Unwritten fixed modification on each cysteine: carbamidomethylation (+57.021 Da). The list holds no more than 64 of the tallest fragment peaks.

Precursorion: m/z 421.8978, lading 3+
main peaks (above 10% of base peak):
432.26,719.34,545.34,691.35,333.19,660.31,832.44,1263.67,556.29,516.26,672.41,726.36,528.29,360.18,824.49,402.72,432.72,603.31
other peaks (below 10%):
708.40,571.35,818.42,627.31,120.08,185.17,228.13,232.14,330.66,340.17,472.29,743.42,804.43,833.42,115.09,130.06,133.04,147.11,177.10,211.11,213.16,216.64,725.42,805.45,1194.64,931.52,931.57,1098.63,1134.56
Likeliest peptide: GDRNLYIVTGR
ID confidence: 99%
Formula: C54H90N18O17
Intensity explained: 59%
Backbone bonds with an ion: 5 of 10
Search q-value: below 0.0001
Measured neutral mass: 1262.672 Da
Order taken from the database: G1-L5, G10-R11
Annotation: 432.26 [y4]; 719.34 [b6]; 545.34 [y5]; 691.35 [a6]; 333.19 [y3]; 832.44 [b7]; 556.29 [b5]; 528.29 [a5]; 360.18 [b6++]; 708.40 [y6]; 228.13 [int(NL)]; 232.14 [y2]; 931.52 [b8]

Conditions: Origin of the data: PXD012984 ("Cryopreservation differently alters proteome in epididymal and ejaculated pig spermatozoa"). Sample from Sus scrofa domesticus. Sample conditions: material: spermatozoa. Proteolytic enzyme: trypsin. The mass spectrometer used for acquisition was TripleTOF 5600.